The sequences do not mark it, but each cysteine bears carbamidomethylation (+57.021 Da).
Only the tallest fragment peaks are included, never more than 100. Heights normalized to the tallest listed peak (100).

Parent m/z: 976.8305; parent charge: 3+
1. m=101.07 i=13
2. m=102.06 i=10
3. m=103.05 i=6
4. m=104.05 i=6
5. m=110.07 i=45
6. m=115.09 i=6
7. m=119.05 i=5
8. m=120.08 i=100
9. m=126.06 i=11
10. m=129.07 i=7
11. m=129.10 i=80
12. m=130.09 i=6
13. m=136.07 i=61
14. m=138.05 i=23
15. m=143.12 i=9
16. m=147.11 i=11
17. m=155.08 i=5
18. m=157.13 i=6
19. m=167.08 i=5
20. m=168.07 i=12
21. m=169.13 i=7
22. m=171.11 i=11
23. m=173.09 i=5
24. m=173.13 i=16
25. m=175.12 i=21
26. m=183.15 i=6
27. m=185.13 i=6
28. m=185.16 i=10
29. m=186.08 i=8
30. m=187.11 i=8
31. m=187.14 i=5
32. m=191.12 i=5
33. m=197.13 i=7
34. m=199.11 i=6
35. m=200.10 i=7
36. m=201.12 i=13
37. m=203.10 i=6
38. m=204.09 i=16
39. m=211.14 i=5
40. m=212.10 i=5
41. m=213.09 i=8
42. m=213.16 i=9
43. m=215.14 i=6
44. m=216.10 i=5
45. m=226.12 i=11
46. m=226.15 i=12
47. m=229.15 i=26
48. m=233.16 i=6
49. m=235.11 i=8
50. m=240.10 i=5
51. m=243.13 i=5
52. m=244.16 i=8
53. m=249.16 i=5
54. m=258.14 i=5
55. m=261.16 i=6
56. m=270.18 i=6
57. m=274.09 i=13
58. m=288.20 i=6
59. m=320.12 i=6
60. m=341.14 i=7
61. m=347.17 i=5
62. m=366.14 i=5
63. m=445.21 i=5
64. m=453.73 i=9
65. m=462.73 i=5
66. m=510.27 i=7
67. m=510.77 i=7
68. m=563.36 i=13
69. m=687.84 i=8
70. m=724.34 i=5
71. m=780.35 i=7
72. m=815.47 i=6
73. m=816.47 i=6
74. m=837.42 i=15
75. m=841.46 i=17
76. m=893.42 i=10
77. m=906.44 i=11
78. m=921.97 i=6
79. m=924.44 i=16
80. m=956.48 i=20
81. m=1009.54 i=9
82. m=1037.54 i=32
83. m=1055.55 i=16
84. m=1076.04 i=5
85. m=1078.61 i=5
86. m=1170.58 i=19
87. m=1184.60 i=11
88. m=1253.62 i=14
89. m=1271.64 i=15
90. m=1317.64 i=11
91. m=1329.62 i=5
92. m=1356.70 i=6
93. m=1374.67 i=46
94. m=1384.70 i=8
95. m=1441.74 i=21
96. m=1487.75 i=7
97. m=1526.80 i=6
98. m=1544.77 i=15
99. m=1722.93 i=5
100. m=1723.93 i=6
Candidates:
1. (-17.03)-QNIRDNISLFSLGIGFDVDYDFLKR [0.99]
Modified residues: cyclisation to pyroglutamate on the N-terminus | Elemental formula: C134H202N34O40 | Explained intensity: 52% | Bond coverage: 16 of 24 | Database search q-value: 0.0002 | Neutral mass: 2927.470 Da | Order taken from the database: Q1-N6, Y20-D21, F22-K24
Fragment annotation: 101.07: imm. Q, 120.08: imm. F, 136.07: imm. Y, 143.12: LG-CO internal, 171.11: LG internal, 173.13: IS-CO internal, 175.12: y1, 201.12: IS internal, 233.16: LF-CO internal, 235.11: FS internal, 258.14: SLG internal, 261.16: LF internal, 320.12: GFD internal, 453.73: b8-H2O^2+, 462.73: b8^2+, 510.27: b9-H2O^2+, 510.77: b9-H2O^2+ isotope, 563.36: y4, 687.84: y11^2+, 724.34: b6, 837.42: b7, 841.46: y6, 906.44: b8-H2O, 924.44: b8, 956.48: y7, 1009.54: a9, 1037.54: b9, 1055.55: y8, 1170.58: y9, 1184.60: b10, 1253.62: b11-H2O, 1271.64: b11, 1317.64: y10, 1374.67: y11, 1441.74: b13, 1487.75: y12, 1544.77: y13

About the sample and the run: The proteins underwent trypsin digestion. Acquisition instrument: Q Exactive HF-X.